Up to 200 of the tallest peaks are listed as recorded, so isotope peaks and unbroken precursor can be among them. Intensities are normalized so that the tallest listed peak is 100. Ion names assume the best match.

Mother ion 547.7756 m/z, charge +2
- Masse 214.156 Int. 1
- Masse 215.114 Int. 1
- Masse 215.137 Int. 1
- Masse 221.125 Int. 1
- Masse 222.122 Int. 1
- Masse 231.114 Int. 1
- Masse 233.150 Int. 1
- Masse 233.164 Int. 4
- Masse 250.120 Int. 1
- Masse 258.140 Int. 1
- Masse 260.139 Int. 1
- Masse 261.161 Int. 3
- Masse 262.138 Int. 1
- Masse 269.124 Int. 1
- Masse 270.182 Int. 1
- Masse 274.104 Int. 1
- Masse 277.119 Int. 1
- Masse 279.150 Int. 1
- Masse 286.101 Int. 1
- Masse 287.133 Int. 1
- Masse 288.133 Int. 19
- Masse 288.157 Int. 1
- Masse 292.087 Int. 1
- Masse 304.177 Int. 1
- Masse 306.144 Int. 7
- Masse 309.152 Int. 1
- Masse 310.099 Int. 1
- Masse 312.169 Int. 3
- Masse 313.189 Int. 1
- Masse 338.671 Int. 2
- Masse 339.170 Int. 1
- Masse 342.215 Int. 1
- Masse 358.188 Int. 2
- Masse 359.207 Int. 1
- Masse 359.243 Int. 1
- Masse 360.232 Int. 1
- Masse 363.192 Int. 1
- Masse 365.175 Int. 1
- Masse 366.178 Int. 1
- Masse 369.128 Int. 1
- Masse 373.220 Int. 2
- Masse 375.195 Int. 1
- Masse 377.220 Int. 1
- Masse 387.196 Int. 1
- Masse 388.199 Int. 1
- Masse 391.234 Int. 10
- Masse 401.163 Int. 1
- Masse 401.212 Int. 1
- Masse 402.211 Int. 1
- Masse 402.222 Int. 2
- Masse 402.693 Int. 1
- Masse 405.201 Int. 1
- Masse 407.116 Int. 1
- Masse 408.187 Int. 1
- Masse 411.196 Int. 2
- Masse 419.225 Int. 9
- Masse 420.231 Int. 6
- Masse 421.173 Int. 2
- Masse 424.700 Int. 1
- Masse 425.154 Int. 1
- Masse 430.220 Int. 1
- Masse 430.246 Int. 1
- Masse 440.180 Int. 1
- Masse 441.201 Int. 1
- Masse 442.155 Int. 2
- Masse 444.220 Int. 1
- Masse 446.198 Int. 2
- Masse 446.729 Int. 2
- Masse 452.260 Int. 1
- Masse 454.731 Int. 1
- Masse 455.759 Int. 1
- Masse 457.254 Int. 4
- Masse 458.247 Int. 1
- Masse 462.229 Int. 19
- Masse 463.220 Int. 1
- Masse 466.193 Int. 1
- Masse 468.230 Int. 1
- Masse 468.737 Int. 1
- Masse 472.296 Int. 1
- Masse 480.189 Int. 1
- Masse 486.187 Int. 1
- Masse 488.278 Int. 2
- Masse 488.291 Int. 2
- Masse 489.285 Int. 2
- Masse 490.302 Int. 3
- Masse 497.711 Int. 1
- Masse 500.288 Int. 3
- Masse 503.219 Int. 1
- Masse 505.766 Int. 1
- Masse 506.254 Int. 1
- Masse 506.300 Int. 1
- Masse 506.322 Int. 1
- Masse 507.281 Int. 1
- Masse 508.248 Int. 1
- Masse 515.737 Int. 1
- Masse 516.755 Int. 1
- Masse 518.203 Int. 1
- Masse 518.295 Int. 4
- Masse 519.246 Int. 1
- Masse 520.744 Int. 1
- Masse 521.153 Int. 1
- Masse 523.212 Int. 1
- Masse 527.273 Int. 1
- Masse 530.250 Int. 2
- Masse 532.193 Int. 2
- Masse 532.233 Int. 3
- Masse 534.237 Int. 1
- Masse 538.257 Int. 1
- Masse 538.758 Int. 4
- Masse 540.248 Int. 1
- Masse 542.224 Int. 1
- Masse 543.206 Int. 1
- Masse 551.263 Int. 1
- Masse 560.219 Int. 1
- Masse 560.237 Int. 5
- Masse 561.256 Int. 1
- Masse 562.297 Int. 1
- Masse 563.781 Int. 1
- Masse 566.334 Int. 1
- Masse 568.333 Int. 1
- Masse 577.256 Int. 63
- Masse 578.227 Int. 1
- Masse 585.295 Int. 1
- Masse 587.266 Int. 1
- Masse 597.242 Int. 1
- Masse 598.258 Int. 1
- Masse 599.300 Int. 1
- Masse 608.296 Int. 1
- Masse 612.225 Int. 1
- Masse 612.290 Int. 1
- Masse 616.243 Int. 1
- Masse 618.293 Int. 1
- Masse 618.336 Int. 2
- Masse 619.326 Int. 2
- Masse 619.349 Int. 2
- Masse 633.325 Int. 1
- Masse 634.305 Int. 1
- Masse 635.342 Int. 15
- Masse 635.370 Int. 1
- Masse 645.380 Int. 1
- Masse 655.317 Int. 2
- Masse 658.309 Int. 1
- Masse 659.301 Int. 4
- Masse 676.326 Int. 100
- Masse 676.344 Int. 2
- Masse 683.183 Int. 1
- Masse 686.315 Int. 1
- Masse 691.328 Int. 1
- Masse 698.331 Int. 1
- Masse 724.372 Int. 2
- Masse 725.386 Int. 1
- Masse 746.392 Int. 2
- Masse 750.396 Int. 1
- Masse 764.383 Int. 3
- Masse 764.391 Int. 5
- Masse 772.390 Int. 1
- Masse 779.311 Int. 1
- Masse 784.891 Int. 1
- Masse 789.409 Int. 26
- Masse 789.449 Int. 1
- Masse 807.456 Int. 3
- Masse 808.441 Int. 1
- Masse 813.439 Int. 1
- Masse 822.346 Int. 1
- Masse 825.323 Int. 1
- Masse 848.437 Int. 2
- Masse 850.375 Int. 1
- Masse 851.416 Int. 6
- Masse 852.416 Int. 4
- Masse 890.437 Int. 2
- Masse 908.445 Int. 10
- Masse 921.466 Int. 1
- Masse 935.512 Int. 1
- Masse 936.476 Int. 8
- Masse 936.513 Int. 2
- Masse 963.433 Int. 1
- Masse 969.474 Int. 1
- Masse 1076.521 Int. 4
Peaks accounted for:
* 462.229 = y4
* 577.256 = y5 +N[Deamidated]
* 676.326 = y6 +V
* 789.409 = y7 +I
* 936.476 = y8 +F
* 306.144 = b3 +GTF
* 419.225 = b4 +I
* 518.295 = b5 +V
* 633.325 = b6 +N[Deamidated]
* 287.133 = y2-NH3
* 387.196 = y3-H2O
* 444.220 = y4-H2O
* 658.309 = y6-H2O
* 659.301 = y6-NH3
* 772.390 = y7-NH3
* 288.133 = b3-H2O
* 500.288 = b5-H2O
* 391.234 = a4
* 490.302 = a5
* 233.164 = FI-CO internal
* 261.161 = FI internal
* 274.104 = N[Deamidated]GT internal
* 388.199 = y3-H2O isotope
Proposed peptide: GTFIVN[Deamidated]GTER (prob. 0.99)
Modifications: deamidation on N6 | Calculated mass: 1093.5404 Da | Mass error: -3.4 ppm | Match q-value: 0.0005 | Precursor neutral mass: 1093.537 Da | Order not fixed by the main ion series: G1-T2, G7-R10

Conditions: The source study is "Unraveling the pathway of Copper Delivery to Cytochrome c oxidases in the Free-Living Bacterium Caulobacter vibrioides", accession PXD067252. Sample from Caulobacter vibrioides NA1000. Recorded for this sample: strain: NA1000; material: whole cells. Digestion was done with trypsin. Data acquired on timsTOF Pro.